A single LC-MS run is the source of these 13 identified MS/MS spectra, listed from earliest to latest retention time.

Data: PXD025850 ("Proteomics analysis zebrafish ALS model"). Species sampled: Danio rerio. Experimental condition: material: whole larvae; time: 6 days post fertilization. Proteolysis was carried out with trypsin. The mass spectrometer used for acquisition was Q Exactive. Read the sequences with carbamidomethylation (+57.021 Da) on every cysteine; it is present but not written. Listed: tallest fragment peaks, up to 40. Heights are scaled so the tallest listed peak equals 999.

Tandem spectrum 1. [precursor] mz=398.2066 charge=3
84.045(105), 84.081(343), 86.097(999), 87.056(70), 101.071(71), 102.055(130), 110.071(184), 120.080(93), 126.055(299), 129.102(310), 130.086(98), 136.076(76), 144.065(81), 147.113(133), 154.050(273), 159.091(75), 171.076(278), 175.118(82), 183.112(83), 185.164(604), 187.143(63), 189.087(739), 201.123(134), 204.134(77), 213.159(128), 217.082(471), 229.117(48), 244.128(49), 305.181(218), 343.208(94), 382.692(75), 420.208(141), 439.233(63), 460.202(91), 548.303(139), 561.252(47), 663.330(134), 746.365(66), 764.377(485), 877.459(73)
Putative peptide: SEVITDKDTGK, near certain
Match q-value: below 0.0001; Residues whose order the peaks leave open: S1-E2
Fragment matches: L/I immonium = 86.097, a2+ = 189.087, VI-CO internal = 185.164, y7+ = 764.377, b2+ = 217.082, K-NH3 immonium = 84.081, y1-H2O+ = 129.102, y3+ = 305.181, y4+ = 420.208, y5+ = 548.303, y6+ = 663.330, EV-CO internal = 201.123, y1+ = 147.113, E immonium = 102.055, VI internal = 213.159, E-H2O immonium = 84.045, y1-NH3+ = 130.086, TDKD internal = 460.202, y2+ = 204.134, y7++ = 382.692, y8+ = 877.459, y7-H2O+ = 746.365, y8++ = 439.233, DK internal = 244.128, EV internal = 229.117

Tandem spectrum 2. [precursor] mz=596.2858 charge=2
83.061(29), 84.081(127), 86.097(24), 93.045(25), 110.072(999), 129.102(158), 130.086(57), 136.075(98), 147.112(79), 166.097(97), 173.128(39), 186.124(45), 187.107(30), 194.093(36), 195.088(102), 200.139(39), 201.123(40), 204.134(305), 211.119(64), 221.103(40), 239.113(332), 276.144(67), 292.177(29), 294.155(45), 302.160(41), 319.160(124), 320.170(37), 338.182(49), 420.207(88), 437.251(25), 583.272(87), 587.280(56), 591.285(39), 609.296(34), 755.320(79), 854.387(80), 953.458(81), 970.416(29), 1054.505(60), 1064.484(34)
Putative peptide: HTVVGDYTDGK, near certain
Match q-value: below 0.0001; Residues whose order the peaks leave open: G5-D6
Fragment matches: H immonium = 110.072, b2+ = 239.113, y2+ = 204.134, y1-H2O+ = 129.102, K-NH3 immonium = 84.081, y3+ = 319.160, Y immonium = 136.075, y4+ = 420.207, y5+ = 583.272, y9+ = 953.458, y8+ = 854.387, y7+ = 755.320, y1+ = 147.112, a2+ = 211.119, y10+ = 1054.505, y1-NH3+ = 130.086, p-H2O++ = 587.280, b3+ = 338.182, y2-H2O+ = 186.124, TV internal = 201.123, b2-H2O+ = 221.103, TV-CO internal = 173.128, b6-H2O+ = 591.285, b3-H2O+ = 320.170, b6+ = 609.296, y2-NH3+ = 187.107, b9-H2O+ = 970.416, b4+ = 437.251

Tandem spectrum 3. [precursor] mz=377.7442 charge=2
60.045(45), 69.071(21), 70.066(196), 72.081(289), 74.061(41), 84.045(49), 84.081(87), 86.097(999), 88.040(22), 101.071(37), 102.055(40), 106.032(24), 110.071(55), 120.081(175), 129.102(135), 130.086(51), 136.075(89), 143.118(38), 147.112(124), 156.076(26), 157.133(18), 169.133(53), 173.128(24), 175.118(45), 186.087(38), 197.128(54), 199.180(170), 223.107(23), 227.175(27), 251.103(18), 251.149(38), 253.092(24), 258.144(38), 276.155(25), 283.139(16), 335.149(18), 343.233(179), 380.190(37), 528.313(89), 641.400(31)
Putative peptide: LLGQPVK, very likely
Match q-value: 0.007; Residues whose order the peaks leave open: G3-Q4, P5-V6
Fragment matches: L/I immonium = 86.097, V immonium = 72.081, P immonium = 70.066, y3+ = 343.233, a2+ = 199.180, y1-H2O+ = 129.102, y1+ = 147.112, y5+ = 528.313, K-NH3 immonium = 84.081, PV internal = 197.128, PV-CO internal = 169.133, y1-NH3+ = 130.086, Q-NH3 immonium = 84.045, GQ internal = 186.087, Q immonium = 101.071, y6+ = 641.400, b2+ = 227.175, GQP internal = 283.139

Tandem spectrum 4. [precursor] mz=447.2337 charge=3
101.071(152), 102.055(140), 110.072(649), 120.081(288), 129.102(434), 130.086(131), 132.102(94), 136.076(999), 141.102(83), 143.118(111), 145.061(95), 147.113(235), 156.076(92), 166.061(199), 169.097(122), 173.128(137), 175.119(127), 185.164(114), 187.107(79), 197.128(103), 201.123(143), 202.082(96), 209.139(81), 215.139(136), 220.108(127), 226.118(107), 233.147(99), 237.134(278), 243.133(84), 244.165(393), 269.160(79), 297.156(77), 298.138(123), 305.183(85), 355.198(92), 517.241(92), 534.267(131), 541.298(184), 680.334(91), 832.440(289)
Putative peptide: DGVVHPSLTESAK, very likely
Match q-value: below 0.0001; Residues whose order the peaks leave open: D1-H5, P6-E10, S11-A12
Fragment matches: H immonium = 110.072, y1-H2O+ = 129.102, y8+ = 832.440, y1+ = 147.113, y2-NH3+ = 201.123, E immonium = 102.055, y1-NH3+ = 130.086, a2+ = 145.061, y3+ = 305.183

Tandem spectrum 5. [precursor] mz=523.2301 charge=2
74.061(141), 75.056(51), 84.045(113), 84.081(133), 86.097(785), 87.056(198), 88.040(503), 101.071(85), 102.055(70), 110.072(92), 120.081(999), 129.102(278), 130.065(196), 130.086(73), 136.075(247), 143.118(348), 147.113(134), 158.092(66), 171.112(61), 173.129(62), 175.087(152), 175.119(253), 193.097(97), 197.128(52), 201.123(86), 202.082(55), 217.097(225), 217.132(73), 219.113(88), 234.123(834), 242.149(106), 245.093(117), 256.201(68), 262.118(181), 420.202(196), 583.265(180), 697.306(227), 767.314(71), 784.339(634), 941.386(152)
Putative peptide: NFSNYGGMR, near certain
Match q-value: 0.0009; Residues whose order the peaks leave open: N1-F2, G6-M8
Fragment matches: F immonium = 120.081, a2+ = 234.123, y7+ = 784.339, y1+ = 175.119, Y immonium = 136.075, y6+ = 697.306, a1+ = 87.056, y4+ = 420.202, b2+ = 262.118, y5+ = 583.265, b2-NH3+ = 245.093, y7-NH3+ = 767.314, y1-NH3+ = 158.092, SN internal = 202.082

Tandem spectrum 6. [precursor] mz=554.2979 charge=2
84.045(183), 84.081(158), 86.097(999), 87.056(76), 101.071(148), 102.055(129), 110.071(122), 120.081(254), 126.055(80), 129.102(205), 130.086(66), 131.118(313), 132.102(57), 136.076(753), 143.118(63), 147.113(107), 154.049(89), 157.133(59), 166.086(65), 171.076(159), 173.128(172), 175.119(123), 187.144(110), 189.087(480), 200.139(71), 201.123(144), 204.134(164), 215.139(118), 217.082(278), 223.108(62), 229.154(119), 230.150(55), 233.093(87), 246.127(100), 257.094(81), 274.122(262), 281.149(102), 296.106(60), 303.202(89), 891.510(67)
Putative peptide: SESSSLTLVGK, very likely
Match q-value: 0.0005; Residues whose order the peaks leave open: S1-E2, S3-L8
Fragment matches: L/I immonium = 86.097, a2+ = 189.087, b2+ = 217.082, y1-H2O+ = 129.102, E-H2O immonium = 84.045, y2+ = 204.134, K-NH3 immonium = 84.081, E immonium = 102.055, y1+ = 147.113, y3+ = 303.202, y9+ = 891.510, y1-NH3+ = 130.086

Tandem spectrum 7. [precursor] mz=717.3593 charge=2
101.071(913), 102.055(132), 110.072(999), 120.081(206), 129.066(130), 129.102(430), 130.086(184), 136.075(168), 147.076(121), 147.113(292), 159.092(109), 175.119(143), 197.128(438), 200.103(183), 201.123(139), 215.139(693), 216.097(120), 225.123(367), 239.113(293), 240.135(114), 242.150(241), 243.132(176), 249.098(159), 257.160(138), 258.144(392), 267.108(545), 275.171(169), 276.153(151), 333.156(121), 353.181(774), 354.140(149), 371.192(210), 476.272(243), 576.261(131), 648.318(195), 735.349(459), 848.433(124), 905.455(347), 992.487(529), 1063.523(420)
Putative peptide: ELQASGLSGDSLEK, near certain
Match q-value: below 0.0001; Residues whose order the peaks leave open: E1-L2, G9-D10, S11-L12
Fragment matches: Q immonium = 101.071, b3-H2O+ = 353.181, a2+ = 215.139, y10+ = 992.487, y7+ = 735.349, y1-H2O+ = 129.102, y11+ = 1063.523, y2-H2O+ = 258.144, b2-H2O+ = 225.123, y9+ = 905.455, y1+ = 147.113, y4+ = 476.272, LQ internal = 242.150, b3+ = 371.192, y6+ = 648.318, y1-NH3+ = 130.086, QA internal = 200.103, b2+ = 243.132, y2+ = 276.153, LS internal = 201.123, a1+ = 102.055, y8+ = 848.433, ASG internal = 216.097

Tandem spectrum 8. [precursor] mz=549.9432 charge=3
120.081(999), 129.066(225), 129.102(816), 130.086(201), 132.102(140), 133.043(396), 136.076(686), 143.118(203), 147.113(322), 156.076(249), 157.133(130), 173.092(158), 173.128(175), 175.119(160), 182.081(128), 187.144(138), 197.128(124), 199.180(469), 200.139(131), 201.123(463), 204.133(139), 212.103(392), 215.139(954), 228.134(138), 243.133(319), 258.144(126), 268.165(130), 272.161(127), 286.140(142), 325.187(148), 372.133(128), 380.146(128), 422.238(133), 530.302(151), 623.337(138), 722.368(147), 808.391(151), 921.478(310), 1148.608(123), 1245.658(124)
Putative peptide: LECPNILDRDFQK, near certain
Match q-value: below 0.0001; Residues whose order the peaks leave open: L1-E2, N5-I6, D8-D10, F11-Q12
Fragment matches: F immonium = 120.081, a2+ = 215.139, y1-H2O+ = 129.102, C(cam) immonium = 133.043, y1+ = 147.113, b2+ = 243.133, y7+ = 921.478, y1-NH3+ = 130.086, y6+ = 808.391, PNI internal = 325.187, y10++ = 623.337, y3+ = 422.238, CPN internal = 372.133, y2-NH3+ = 258.144, y10+ = 1245.658, y9+ = 1148.608

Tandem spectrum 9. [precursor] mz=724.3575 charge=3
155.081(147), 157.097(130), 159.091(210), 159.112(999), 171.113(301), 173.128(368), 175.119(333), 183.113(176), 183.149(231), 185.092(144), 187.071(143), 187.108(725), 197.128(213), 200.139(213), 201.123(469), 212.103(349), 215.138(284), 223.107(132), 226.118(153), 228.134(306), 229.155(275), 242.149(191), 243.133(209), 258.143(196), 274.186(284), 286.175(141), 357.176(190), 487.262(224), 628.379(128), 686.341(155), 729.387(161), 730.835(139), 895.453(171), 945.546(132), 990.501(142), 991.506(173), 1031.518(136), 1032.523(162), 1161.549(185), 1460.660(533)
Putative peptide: SVVTGGPLPSDHEYELSEVR, very likely
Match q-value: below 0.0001; Residues whose order the peaks leave open: S1-V2, T4-L8, P9-D11, H12-E13, Y14-E18
Fragment matches: a2+ = 159.112, b2+ = 187.108, y12+ = 1460.660, GGP internal = 212.103, y1+ = 175.119, y2+ = 274.186, VTG internal = 258.143, y9+ = 1161.549, y7+ = 895.453, b3+ = 286.175, y12++ = 730.835

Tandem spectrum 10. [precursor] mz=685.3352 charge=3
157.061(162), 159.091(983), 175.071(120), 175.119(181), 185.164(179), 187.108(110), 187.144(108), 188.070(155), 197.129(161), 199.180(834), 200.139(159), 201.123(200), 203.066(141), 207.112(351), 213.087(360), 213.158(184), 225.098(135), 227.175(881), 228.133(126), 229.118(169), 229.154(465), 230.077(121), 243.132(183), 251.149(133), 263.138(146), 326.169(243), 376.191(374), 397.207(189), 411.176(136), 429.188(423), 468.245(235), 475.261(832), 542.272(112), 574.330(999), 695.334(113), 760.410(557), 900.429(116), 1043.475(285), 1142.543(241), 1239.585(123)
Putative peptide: AYPDLAALSDNYWVVSNR, very likely
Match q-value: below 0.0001; Residues whose order the peaks leave open: A1-L8, S9-Y12, S16-N17
Fragment matches: y5+ = 574.330, W immonium = 159.091, y4+ = 475.261, y6+ = 760.410, y3+ = 376.191, a2+ = 207.112, PDL internal = 326.169, PDLAA internal = 468.245, PDLA internal = 397.207, y1+ = 175.119, y10+ = 1239.585

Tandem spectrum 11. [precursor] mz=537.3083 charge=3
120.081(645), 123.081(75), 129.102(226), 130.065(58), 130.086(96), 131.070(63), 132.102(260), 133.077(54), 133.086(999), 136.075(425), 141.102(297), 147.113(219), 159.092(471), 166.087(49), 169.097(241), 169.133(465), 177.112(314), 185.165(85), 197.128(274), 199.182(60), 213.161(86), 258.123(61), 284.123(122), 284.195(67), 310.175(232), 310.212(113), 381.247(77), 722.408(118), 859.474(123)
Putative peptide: APVLAWIHALEVYK, very likely
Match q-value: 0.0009; Residues whose order the peaks leave open: A1-P2, V3-L4, A5-I7, A9-V12
Fragment matches: W immonium = 159.092, Y immonium = 136.075, a2+ = 141.102, b2+ = 169.097, y2+ = 310.175, y1-H2O+ = 129.102, y1+ = 147.113, y7+ = 859.474, y6+ = 722.408, PVL internal = 310.212, y1-NH3+ = 130.086, b4+ = 381.247, VLA internal = 284.195

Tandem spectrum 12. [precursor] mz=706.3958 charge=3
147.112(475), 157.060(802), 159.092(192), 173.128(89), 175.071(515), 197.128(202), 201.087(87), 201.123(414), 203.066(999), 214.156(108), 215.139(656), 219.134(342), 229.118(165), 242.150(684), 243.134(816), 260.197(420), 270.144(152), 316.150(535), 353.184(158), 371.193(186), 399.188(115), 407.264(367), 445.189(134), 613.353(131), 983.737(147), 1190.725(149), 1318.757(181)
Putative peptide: SDLELQIEGLKEELIFLK, very likely
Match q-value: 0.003; Residues whose order the peaks leave open: S1-D2, L5-I7, E8-I15
Fragment matches: b2+ = 203.066, b3+ = 316.150, a2+ = 175.071, y1+ = 147.112, y2+ = 260.197, y3+ = 407.264, ELQ internal = 371.193, y11+ = 1318.757, ELQ-H2O internal = 353.184, b4+ = 445.189

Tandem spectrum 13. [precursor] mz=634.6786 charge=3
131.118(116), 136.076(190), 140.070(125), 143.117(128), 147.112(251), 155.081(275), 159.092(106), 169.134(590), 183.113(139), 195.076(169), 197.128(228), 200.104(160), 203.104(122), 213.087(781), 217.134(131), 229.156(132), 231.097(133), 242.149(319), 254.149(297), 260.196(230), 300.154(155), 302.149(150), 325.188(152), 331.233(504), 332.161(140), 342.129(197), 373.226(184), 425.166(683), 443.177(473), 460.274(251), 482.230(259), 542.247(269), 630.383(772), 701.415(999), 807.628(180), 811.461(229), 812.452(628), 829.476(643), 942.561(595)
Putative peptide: ETETVFGPVIQAGLEALK, near certain
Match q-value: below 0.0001; Residues whose order the peaks leave open: E1-T2, E3-V9, G13-L14
Fragment matches: y7+ = 701.415, b2-H2O+ = 213.087, y6+ = 630.383, y8+ = 829.476, y8-NH3+ = 812.452, y9+ = 942.561, PV-CO internal = 169.134, y3+ = 331.233, b4-H2O+ = 443.177, IQ internal = 242.149, GPV internal = 254.149, GP internal = 155.081, b5-H2O+ = 542.247, y1+ = 147.112, y4+ = 460.274, y2+ = 260.196, y8-H2O+ = 811.461, PV internal = 197.128, b3-H2O+ = 342.129, QA internal = 200.104, GLE internal = 300.154, FGP internal = 302.149, b2+ = 231.097, a2+ = 203.104